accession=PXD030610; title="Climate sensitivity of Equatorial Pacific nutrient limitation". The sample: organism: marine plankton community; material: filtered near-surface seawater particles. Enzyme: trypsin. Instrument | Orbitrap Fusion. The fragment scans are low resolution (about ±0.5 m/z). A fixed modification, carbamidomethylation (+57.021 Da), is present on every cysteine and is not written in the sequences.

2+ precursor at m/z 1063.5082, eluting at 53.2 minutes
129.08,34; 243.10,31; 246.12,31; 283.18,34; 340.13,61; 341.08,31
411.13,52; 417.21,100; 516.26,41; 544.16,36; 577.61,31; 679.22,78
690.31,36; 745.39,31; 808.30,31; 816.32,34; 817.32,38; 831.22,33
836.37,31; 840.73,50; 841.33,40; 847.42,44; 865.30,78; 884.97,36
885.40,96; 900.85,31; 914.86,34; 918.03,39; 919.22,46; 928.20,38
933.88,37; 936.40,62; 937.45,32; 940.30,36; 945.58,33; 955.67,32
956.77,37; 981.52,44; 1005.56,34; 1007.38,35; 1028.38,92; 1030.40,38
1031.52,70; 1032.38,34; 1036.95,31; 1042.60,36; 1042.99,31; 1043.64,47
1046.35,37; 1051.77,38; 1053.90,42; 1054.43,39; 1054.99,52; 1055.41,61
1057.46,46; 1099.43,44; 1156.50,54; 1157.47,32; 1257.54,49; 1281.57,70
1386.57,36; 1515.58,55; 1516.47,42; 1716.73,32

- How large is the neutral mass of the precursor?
  2125.002 Da, the result of (m/z minus 1.00728) times 2.

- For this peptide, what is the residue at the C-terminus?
  Arginine, R.

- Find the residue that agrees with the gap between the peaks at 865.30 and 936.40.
  A difference of 71.10 is observed; it matches alanine (A), residue mass 71.04.

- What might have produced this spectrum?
  #1 APNQSIEETGYAWYVGNAR (0.99)

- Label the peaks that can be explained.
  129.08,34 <?>; 243.10,31 <?>; 246.12,31 <y2>; 283.18,34 <b3>; 340.13,61 <?>; 341.08,31 <?>
411.13,52 <b4>; 417.21,100 <y4>; 516.26,41 <y5>; 544.16,36 <?>; 577.61,31 <?>; 679.22,78 <y6>
690.31,36 <?>; 745.39,31 <?>; 808.30,31 <?>; 816.32,34 <?>; 817.32,38 <?>; 831.22,33 <?>
836.37,31 <?>; 840.73,50 <?>; 841.33,40 <?>; 847.42,44 <?>; 865.30,78 <y7>; 884.97,36 <?>
885.40,96 <?>; 900.85,31 <?>; 914.86,34 <?>; 918.03,39 <?>; 919.22,46 <?>; 928.20,38 <?>
933.88,37 <?>; 936.40,62 <y8>; 937.45,32 <y8 iso1>; 940.30,36 <?>; 945.58,33 <?>; 955.67,32 <?>
956.77,37 <?>; 981.52,44 <?>; 1005.56,34 <?>; 1007.38,35 <?>; 1028.38,92 <?>; 1030.40,38 <?>
1031.52,70 <?>; 1032.38,34 <?>; 1036.95,31 <?>; 1042.60,36 <?>; 1042.99,31 <?>; 1043.64,47 <?>
1046.35,37 <?>; 1051.77,38 <?>; 1053.90,42 <?>; 1054.43,39 <p-H2O^2>; 1054.99,52 <?>; 1055.41,61 <?>
1057.46,46 <?>; 1099.43,44 <y9>; 1156.50,54 <y10>; 1157.47,32 <y10 iso1>; 1257.54,49 <y11>; 1281.57,70 <?>
1386.57,36 <y12>; 1515.58,55 <y13>; 1516.47,42 <y13 iso1>; 1716.73,32 <?>